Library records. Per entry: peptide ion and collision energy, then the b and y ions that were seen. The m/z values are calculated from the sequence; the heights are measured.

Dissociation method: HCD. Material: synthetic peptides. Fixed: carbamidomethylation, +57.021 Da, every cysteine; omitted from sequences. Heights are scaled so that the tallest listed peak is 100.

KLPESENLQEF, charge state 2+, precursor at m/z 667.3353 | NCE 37
  166.086;100% <y1>
  798.399;72% <b7>
  911.483;21% <b8>
  242.186;20% <b2>
  684.356;16% <b6>
  468.282;9% <b4>
  1039.542;8% <b9>
  295.129;5% <y2>
  399.703;3% <b7++>
  456.245;3% <b8++>
  555.314;3% <b5>
  423.187;3% <y3>
  339.239;2% <b3>
  1168.584;2% <b10>
  342.682;1% <b6++>
  520.275;1% <b9++>

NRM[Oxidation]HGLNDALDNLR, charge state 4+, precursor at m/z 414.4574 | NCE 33
  477.714;100% <b8++>
  517.273;61% <y4>
  175.119;36% <y1>
  402.246;30% <y3>
  420.201;22% <b7++>
  630.357;17% <y5>
  513.233;15% <b9++>
  306.637;13% <b5++>
  363.179;9% <b6++>
  555.246;7% <b4>
  288.203;6% <y2>
  278.126;5% <b4++>
  612.267;3% <b5>
  271.151;2% <b2>
  418.187;2% <b3>
  315.682;1% <y5++>

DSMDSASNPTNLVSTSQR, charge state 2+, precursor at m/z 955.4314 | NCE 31
  1102.585;100% <y10>
  578.289;46% <y5>
  1303.660;33% <y12>
  1216.628;21% <y11>
  677.358;19% <y6>
  390.210;11% <y3>
  790.442;10% <y7>
  904.485;9% <y8>
  1374.697;9% <y13>
  334.107;8% <b3>
  491.257;8% <y4>
  449.134;7% <b4>
  1005.532;7% <y9>
  607.203;6% <b6>
  175.119;6% <y1>
  203.066;6% <b2>
  536.166;5% <b5>
  1461.729;4% <y14>
  1576.756;4% <y15>
  303.178;3% <y2>
  808.278;3% <b8>
  694.235;2% <b7>
  1233.505;2% <b12>

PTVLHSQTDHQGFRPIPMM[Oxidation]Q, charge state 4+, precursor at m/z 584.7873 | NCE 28
  605.648;100% <b16+++>
  147.076;62% <y1>
  637.999;54% <b17+++>
  681.679;49% <b18+++>
  907.968;26% <b16++>
  294.112;24% <y2>
  730.691;21% <b19+++>
  1022.015;16% <b18++>
  199.108;14% <b2>
  522.205;12% <y4>
  298.176;11% <b3>
  622.805;9% <b11++>
  979.484;9% <b9>
  558.775;7% <b10++>
  411.260;7% <b4>
  444.725;6% <y7++>
  535.602;6% <b14+++>
  651.315;4% <b12++>
  787.366;3% <y13++>
  736.842;3% <y12++>

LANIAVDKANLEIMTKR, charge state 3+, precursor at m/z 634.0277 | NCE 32
  744.914;100% <y13++>
  299.171;69% <b3>
  709.395;31% <y12++>
  185.128;31% <b2>
  858.477;28% <y15++>
  648.386;22% <y5>
  659.861;21% <y11++>
  602.348;20% <y10++>
  535.302;20% <y4>
  801.456;20% <y14++>
  777.429;19% <y6>
  175.119;16% <y1>
  1075.593;15% <y9>
  893.996;14% <y16++>
  1004.556;14% <y8>
  404.262;9% <y3>
  412.255;7% <b4>
  890.513;7% <y7>
  1318.715;6% <y11>
  324.697;5% <y5++>
  538.300;4% <y9++>
  483.293;3% <b5>
  1203.688;3% <y10>
  1010.563;3% <b10>
  303.214;2% <y2>
  445.760;2% <y7++>
  1417.783;2% <y12>
  502.781;2% <y8++>
  505.785;1% <b10++>
  697.388;1% <b7>
  1488.820;1% <y13>
  268.155;1% <y4++>
  896.520;1% <b9>
  389.218;1% <y6++>
  562.327;1% <b11++>
  825.483;1% <b8>
  683.390;1% <b13++>
  1123.647;1% <b11>
  626.848;1% <b12++>